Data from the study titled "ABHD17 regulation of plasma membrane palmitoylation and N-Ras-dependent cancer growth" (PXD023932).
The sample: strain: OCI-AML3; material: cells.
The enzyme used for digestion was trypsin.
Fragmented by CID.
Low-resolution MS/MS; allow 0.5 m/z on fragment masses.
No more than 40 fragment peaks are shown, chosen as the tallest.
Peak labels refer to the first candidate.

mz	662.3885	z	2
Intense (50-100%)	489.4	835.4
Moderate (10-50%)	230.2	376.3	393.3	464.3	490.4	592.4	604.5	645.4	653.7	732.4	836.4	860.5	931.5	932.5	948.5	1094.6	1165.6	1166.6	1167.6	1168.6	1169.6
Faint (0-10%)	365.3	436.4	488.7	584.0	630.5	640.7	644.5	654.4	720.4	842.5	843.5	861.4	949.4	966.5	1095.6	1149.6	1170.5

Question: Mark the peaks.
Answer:
y(1) +K[TMT6plex] 376.3
y(2) +L 489.4
y(3) +D 604.5
y(4) +Q 732.4
y(5) +Q 860.5
y(6) +A 931.5
b(1) +[TMT6plex]-Y 393.3
b(2) +A 464.3
b(3) +Q 592.4
b(4) +Q 720.4
b(5) +D 835.4
b(6) +L 948.5
y(5)-H2O 842.5
y(5)-NH3 843.5
a(1) 365.3
a(2) 436.4
precursor-H2O++ 653.7
y(2) M+1 490.4
b(5) M+1 836.4
y(5) M+1 861.4
y(6) M+1 932.5
b(6) M+1 949.4

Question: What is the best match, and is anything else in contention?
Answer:
1. [TMT6plex]-YAQQDLK[TMT6plex] (confidence 99%)